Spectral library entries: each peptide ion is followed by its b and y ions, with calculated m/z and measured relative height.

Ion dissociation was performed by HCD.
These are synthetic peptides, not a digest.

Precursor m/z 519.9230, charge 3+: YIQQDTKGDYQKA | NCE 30
m=218.150 i=497 (y2)
m=277.155 i=445 (b2)
m=346.208 i=54 (y3)
m=405.211 i=142 (y7^2)
m=405.213 i=142 (b3)
m=455.735 i=372 (y8^2)
m=509.272 i=185 (y4)
m=513.249 i=129 (y9^2)
m=577.278 i=288 (y10^2)
m=624.299 i=302 (y5)
m=641.307 i=1000 (y11^2)
m=681.320 i=263 (y6)
m=697.849 i=582 (y12^2)
m=809.415 i=80 (y7)
m=910.463 i=104 (y8)
m=1025.490 i=103 (y9)
m=1153.548 i=61 (y10)

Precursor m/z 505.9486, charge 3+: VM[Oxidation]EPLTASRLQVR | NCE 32
m=175.119 i=44 (y1)
m=247.111 i=97 (b2)
m=274.187 i=4 (y2)
m=376.154 i=37 (b3)
m=415.254 i=17 (y7^2)
m=465.778 i=47 (y8^2)
m=515.330 i=12 (y4)
m=522.320 i=44 (y9^2)
m=570.846 i=1000 (y10^2)
m=635.367 i=877 (y11^2)
m=708.885 i=273 (y12^2)

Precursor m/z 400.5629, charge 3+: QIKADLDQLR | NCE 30
m=175.119 i=614 (y1)
m=208.634 i=17 (y3^2)
m=242.150 i=33 (b2)
m=266.148 i=15 (y4^2)
m=288.203 i=476 (y2)
m=416.262 i=991 (y3)
m=479.769 i=132 (y8^2)
m=531.289 i=1000 (y4)
m=536.311 i=13 (y9^2)
m=556.309 i=82 (b5)
m=644.373 i=287 (y5)
m=759.400 i=163 (y6)
m=784.420 i=20 (b7)
m=830.437 i=226 (y7)

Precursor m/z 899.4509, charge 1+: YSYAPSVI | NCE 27
m=132.102 i=6 (y1)
m=231.170 i=95 (y2)
m=251.103 i=40 (b2)
m=318.202 i=36 (y3)
m=414.166 i=174 (b3)
m=415.255 i=1000 (y4)
m=485.203 i=131 (b4)
m=486.292 i=123 (y5)
m=582.256 i=26 (b5)
m=649.356 i=10 (y6)
m=669.288 i=23 (b6)
m=768.356 i=61 (b7)

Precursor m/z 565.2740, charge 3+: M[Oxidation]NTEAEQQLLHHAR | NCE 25
m=175.119 i=72 (y1)
m=246.156 i=74 (y2)
m=260.641 i=53 (y4^2)
m=262.086 i=361 (b2)
m=317.183 i=16 (y5^2)
m=363.133 i=115 (b3)
m=373.725 i=29 (y6^2)
m=383.215 i=133 (y3)
m=437.754 i=46 (y7^2)
m=492.176 i=16 (b4)
m=501.783 i=115 (y8^2)
m=520.274 i=248 (y4)
m=566.305 i=233 (y9^2)
m=601.823 i=691 (y10^2)
m=633.358 i=157 (y5)
m=666.344 i=672 (y11^2)
m=716.868 i=1000 (y12^2)
m=746.442 i=89 (y6)
m=773.890 i=337 (y13^2)
m=874.501 i=49 (y7)
m=948.373 i=26 (b8)

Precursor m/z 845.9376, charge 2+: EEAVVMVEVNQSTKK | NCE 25
m=147.113 i=78 (y1)
m=259.092 i=134 (b2)
m=275.208 i=49 (y2)
m=330.130 i=592 (b3)
m=376.255 i=45 (y3)
m=429.198 i=598 (b4)
m=463.287 i=81 (y4)
m=516.788 i=20 (y9^2)
m=528.266 i=302 (b5)
m=582.308 i=76 (y10^2)
m=591.346 i=41 (y5)
m=631.842 i=206 (y11^2)
m=659.307 i=227 (b6)
m=681.376 i=208 (y12^2)
m=705.389 i=166 (y6)
m=716.895 i=233 (y13^2)
m=758.375 i=129 (b7)
m=781.416 i=25 (y14^2)
m=804.457 i=257 (y7)
m=887.418 i=91 (b8)
m=933.500 i=638 (y8)
m=986.486 i=20 (b9)
m=1032.568 i=569 (y9)
m=1163.609 i=1000 (y10)
m=1228.588 i=21 (b11)
m=1262.677 i=737 (y11)
m=1361.746 i=88 (y12)
m=1416.667 i=12 (b13)
m=1432.783 i=55 (y13)
m=1544.762 i=13 (b14)

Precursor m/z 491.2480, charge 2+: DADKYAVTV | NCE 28
m=118.086 i=432 (y1)
m=187.071 i=105 (b2)
m=219.134 i=1000 (y2)
m=430.193 i=48 (b4)
m=432.709 i=117 (b8^2)
m=593.257 i=170 (b5)
m=664.294 i=561 (b6)
m=763.362 i=817 (b7)
m=795.425 i=164 (y7)
m=864.410 i=209 (b8)

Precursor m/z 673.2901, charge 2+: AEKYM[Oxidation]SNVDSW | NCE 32
m=201.087 i=248 (b2)
m=205.097 i=1000 (y1)
m=292.129 i=720 (y2)
m=329.182 i=64 (b3)
m=363.660 i=9 (b6^2)
m=407.156 i=36 (y3)
m=420.681 i=42 (b7^2)
m=470.216 i=44 (b8^2)
m=492.245 i=186 (b4)
m=506.225 i=8 (y4)
m=527.729 i=23 (b9^2)
m=571.245 i=10 (b10^2)
m=620.267 i=11 (y5)
m=639.281 i=183 (b5)
m=840.356 i=137 (b7)
m=939.424 i=108 (b8)
m=1054.451 i=154 (b9)
m=1141.483 i=50 (b10)
m=1145.493 i=53 (y9)

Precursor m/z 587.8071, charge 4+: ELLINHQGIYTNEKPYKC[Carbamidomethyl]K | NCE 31
m=147.113 i=600 (y1)
m=243.134 i=281 (b2)
m=307.143 i=250 (y2)
m=412.228 i=116 (y6^2)
m=533.771 i=159 (y8^2)
m=584.295 i=291 (y9^2)
m=589.294 i=403 (y14^3)
m=627.309 i=1000 (y15^3)
m=665.004 i=868 (y16^3)
m=665.827 i=491 (y10^2)
m=695.354 i=973 (y5)
m=702.698 i=734 (y17^3)
m=722.369 i=107 (y11^2)
m=740.393 i=191 (y18^3)
m=750.879 i=477 (y12^2)
m=763.386 i=185 (b13^2)
m=814.909 i=232 (y13^2)
m=823.449 i=114 (y6)
m=883.438 i=228 (y14^2)
m=940.460 i=184 (y15^2)

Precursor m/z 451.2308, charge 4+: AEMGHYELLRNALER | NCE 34
m=175.119 i=960 (y1)
m=201.087 i=183 (b2)
m=304.162 i=34 (y2)
m=379.717 i=34 (y6^2)
m=417.246 i=43 (y3)
m=436.259 i=69 (y7^2)
m=471.925 i=550 (y11^3)
m=488.283 i=51 (y4)
m=490.932 i=271 (y12^3)
m=492.801 i=218 (y8^2)
m=534.612 i=165 (y13^3)
m=557.322 i=382 (y9^2)
m=602.326 i=131 (y5)
m=638.854 i=1000 (y10^2)
m=707.383 i=123 (y11^2)
m=735.894 i=387 (y12^2)

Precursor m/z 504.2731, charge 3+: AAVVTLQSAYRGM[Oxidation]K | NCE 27
m=143.081 i=183 (b2)
m=147.113 i=16 (y1)
m=242.150 i=267 (b3)
m=341.218 i=40 (b4)
m=351.170 i=9 (y3)
m=414.705 i=22 (y7^2)
m=442.266 i=24 (b5)
m=478.735 i=127 (y8^2)
m=507.271 i=10 (y4)
m=535.277 i=203 (y9^2)
m=585.800 i=1000 (y10^2)
m=635.335 i=908 (y11^2)
m=670.334 i=35 (y5)
m=684.869 i=468 (y12^2)
m=720.387 i=68 (y13^2)
m=741.371 i=34 (y6)
m=828.403 i=170 (y7)
m=956.462 i=120 (y8)
m=1069.546 i=30 (y9)
m=1170.594 i=22 (y10)

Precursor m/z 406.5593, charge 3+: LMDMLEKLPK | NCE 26
m=147.113 i=69 (y1)
m=243.176 i=5 (y4^2)
m=244.166 i=383 (y2)
m=245.132 i=70 (b2)
m=357.250 i=99 (y3)
m=360.159 i=107 (b3)
m=364.239 i=81 (y6^2)
m=429.760 i=263 (y7^2)
m=485.345 i=118 (y4)
m=487.273 i=656 (y8^2)
m=491.199 i=34 (b4)
m=552.793 i=1000 (y9^2)
m=604.283 i=6 (b5)
m=614.387 i=284 (y5)
m=727.471 i=340 (y6)
m=733.326 i=10 (b6)
m=858.512 i=140 (y7)
m=861.421 i=110 (b7)
m=973.539 i=147 (y8)